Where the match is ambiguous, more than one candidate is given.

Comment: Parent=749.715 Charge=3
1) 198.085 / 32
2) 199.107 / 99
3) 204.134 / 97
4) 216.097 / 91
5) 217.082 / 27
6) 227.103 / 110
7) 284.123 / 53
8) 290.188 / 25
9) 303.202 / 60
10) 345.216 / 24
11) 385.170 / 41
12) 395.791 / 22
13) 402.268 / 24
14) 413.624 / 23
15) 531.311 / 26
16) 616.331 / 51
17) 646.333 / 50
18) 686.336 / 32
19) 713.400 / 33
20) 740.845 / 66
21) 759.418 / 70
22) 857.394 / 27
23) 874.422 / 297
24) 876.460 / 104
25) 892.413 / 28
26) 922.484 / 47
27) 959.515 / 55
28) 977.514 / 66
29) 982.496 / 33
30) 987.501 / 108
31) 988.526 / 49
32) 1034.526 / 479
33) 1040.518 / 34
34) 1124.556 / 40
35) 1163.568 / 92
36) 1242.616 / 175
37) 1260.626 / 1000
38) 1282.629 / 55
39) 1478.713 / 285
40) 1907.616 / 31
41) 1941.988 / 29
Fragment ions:
m/z 199.107: PE-CO internal
m/z 217.082: ES internal
m/z 227.103: PE internal
m/z 284.123: PEG internal
m/z 385.170: PEGT internal
m/z 616.331: b5
m/z 686.336: b13 2+
m/z 713.400: y5
m/z 857.394: b8-NH3
m/z 874.422: b8
m/z 876.460: y6
m/z 959.515: y7-H2O
m/z 977.514: y7
m/z 987.501: b9
m/z 1034.526: y8
m/z 1163.568: y9
m/z 1242.616: y10-H2O
m/z 1260.626: y10
Ranking:
1) (cam)-TTVKESNGLPEGTYYYIVR | 25%
2) TTVKE(cam)SNGLPEGTYYYIVR | 10%
The doubt is over which residue is modified.
Neutral mass: 2246.123 Da

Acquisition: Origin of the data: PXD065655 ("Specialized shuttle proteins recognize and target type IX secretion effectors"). Sample from Flavobacterium johnsoniae. Conditions of this sample: strain: CJ1827 (streptomycin-resistant derivative of ATCC 17061); material: cell lysate; medium: Casitone Yeast Extract (CYE); extract: anti-GFP co-immunoprecipitation after DSSO cross-linking. Protein digestion was performed with trypsin. Instrument = Q Exactive Plus. Fragment peaks have been charge-reduced to 1+ wherever their charge could be determined.